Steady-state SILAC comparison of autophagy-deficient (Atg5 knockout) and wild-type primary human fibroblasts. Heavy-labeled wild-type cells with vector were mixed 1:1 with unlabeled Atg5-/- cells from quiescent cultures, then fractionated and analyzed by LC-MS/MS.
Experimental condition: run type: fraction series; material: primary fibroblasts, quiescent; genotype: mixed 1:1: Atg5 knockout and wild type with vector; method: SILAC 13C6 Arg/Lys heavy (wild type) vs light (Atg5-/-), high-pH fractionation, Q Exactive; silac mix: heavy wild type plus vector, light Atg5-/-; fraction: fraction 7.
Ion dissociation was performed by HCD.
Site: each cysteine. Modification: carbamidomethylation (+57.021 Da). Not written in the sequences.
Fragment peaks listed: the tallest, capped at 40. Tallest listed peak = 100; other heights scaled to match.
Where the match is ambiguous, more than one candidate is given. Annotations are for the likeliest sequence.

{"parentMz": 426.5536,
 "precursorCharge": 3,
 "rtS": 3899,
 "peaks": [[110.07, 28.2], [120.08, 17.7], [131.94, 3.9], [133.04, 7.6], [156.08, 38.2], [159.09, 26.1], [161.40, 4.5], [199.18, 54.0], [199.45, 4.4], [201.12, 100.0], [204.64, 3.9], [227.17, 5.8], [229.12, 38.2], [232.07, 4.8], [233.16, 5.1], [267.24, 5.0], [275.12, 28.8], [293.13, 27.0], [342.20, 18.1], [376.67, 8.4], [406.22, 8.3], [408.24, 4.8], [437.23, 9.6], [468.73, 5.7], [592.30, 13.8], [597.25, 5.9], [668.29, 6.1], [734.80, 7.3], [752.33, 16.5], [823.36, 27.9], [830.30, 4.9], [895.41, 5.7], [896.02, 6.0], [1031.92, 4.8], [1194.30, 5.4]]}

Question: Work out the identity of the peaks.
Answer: imm(H) at 110.07, imm(C(cam)) at 133.04, y1 at 156.08, imm(W) at 159.09, a2 at 199.18, LD-CO internal at 201.12, b2 at 227.17, LD internal at 229.12, AC internal at 232.07, y2-H2O at 275.12, y2 at 293.13, b3 at 342.20, y5++ at 376.67, y3 at 406.22, WIH internal at 437.23, y7++ at 468.73, y4 at 592.30, y5 at 752.33, y6 at 823.36

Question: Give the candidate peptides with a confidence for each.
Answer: LLDIACWIHH - 0.99

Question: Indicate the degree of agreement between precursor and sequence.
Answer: The error is +0.2 ppm relative to the theoretical m/z of 426.5535.

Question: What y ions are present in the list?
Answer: y1, y2, y3, y4, y5, y6 and y7.